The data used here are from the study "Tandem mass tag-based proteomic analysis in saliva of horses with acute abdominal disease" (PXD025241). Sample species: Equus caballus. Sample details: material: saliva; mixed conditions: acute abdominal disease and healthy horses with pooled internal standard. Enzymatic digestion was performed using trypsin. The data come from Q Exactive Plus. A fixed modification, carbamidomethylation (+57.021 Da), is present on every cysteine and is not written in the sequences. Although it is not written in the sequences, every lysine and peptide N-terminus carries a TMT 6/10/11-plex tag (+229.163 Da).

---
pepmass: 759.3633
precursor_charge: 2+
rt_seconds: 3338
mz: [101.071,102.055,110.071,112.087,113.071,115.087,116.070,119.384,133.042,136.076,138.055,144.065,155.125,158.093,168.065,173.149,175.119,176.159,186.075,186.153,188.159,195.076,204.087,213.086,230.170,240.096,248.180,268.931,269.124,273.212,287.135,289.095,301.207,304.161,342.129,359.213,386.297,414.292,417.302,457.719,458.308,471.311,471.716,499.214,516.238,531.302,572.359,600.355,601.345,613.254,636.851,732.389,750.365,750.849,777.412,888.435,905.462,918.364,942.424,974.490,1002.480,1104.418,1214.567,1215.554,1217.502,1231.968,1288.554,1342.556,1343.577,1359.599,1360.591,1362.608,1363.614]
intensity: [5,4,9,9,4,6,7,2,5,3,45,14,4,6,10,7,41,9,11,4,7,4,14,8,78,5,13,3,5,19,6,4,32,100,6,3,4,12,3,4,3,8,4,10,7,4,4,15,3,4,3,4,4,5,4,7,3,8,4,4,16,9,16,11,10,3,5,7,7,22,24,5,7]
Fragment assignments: 175.119 y1 +R, 304.161 y2 +E, 516.238 y4 +PD, 918.364 y7 +CQN, 1104.418 y9 +GE, 1217.502 y10 +L, 301.207 b1 +A, 414.292 b2 +L, 471.311 b3 +G, 600.355 b4 +E, 888.435 b6 +CQ, 1002.480 b7 +N, 1214.567 b9 +PD, 158.093 y1-NH3, 287.135 y2-NH3, 499.214 y4-NH3, 613.254 y5-NH3, 273.212 a1, 386.297 a2, 572.359 a4, 974.490 a7, 750.365 precursor-H2O^2+, 750.849 precursor-NH3^2+, 213.086 internal-PD, 289.095 internal-CQ, 342.129 internal-PDE, 101.071 imm. Q, 102.055 imm. E, 112.087 imm. R-NH3, 133.042 imm. C(cam), 230.170 tag ion
Peptide call: ALGECQNPDER
P(correct): 0.99
Modifications: only the fixed ones; Monoisotopic mass: 1516.7143 Da; Mass error: -1.5 ppm; Bond coverage: 8 of 10; From protein: Transcobalamin 1 (TCN1, A0A9L0T6I6); Species: Equus caballus; Observed mass: 1516.712 Da; Termini: one end was not made by the enzyme; Order not fixed by the main ion series: C5-Q6, P8-D9